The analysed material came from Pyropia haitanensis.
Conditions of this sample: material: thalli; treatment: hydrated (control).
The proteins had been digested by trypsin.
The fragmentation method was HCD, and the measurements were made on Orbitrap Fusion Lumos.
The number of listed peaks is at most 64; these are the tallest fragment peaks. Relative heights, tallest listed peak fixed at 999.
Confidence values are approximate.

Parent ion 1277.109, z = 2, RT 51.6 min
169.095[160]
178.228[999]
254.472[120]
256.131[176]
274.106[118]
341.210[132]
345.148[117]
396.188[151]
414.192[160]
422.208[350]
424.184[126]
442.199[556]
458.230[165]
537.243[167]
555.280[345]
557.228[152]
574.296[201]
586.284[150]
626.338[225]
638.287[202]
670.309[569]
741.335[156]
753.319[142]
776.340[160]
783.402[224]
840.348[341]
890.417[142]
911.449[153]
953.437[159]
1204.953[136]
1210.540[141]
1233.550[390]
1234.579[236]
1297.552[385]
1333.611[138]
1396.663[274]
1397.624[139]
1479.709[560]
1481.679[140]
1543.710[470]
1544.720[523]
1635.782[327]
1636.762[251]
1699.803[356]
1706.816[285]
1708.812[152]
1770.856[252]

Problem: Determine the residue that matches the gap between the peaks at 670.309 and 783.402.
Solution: The spacing comes out at 113.093. That corresponds to leucine or isoleucine (L/I), residue mass 113.084.

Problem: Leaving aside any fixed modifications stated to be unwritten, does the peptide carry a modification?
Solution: Yes, modified as follows: oxidation on M22.

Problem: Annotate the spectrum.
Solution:
y4: 422.208
y5: 537.243
y6: 638.287
y7: 753.319
y8: 840.348
y9: 953.437
y11: 1210.540
y12: 1297.552
y13: 1396.663
y14: 1543.710
y16: 1699.803
y17: 1770.856
b7: 670.309
b8: 783.402
b10: 911.449
y14-CH4SO: 1479.709
int. PAS: 256.131
int. SGE: 274.106
int. PASGE: 442.199
int. SEQL: 458.230
int. PASGEI: 555.280
y14 isotope: 1544.720

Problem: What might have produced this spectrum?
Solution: IDPASGEIAGVFVSEQLSDTDM(+15.99)GAK - 99%

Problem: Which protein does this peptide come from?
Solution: Uncharacterized protein (I4F81_007518, A0ACC3C4B0, Pyropia yezoensis), residues 532 to 556.

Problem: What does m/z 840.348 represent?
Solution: The m/z 840.348 peak is y8, meaning the last 8 residues (SDTDMGAK), charge 1+.